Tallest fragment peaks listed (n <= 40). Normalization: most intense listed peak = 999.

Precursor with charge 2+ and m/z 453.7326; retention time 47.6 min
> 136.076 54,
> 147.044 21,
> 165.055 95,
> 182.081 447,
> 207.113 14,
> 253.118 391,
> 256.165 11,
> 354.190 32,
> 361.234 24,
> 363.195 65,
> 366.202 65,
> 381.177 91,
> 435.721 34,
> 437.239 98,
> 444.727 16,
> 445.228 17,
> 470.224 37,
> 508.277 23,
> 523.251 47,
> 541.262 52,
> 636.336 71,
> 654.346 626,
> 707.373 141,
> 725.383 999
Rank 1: EPTAAAIAY [75%]; alternatively EPTAAALAY [25%]
Leucine and isoleucine cannot be told apart here.
Measured neutral mass: 905.451 Da
Annotation under the best match:
> 136.076 54 (imm. Y),
> 147.044 21 (?),
> 165.055 95 (?),
> 182.081 447 (y1),
> 207.113 14 (?),
> 253.118 391 (y2),
> 256.165 11 (int AAI),
> 354.190 32 (?),
> 361.234 24 (?),
> 363.195 65 (?),
> 366.202 65 (y3),
> 381.177 91 (b4-H2O),
> 435.721 34 (?),
> 437.239 98 (y4),
> 444.727 16 (parent-H2O 2+),
> 445.228 17 (parent-H2O 2+ isotope),
> 470.224 37 (b5),
> 508.277 23 (y5),
> 523.251 47 (b6-H2O),
> 541.262 52 (b6),
> 636.336 71 (b7-H2O),
> 654.346 626 (b7),
> 707.373 141 (b8-H2O),
> 725.383 999 (b8)

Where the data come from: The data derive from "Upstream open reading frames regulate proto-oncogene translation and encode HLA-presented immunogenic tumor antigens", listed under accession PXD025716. Sampled organism(s): Homo sapiens. The sample: material: CD34-enriched hematopoietic progenitor cells from mobilized blood; clinical group: benign (no hematological malignancy); extract: HLA class I peptides (W6/32 immunoaffinity); method: nano-LC-MS/MS, Orbitrap Fusion Lumos, CID, positive. These are peptides measured without any protease digest. Fragmentation was done with CID.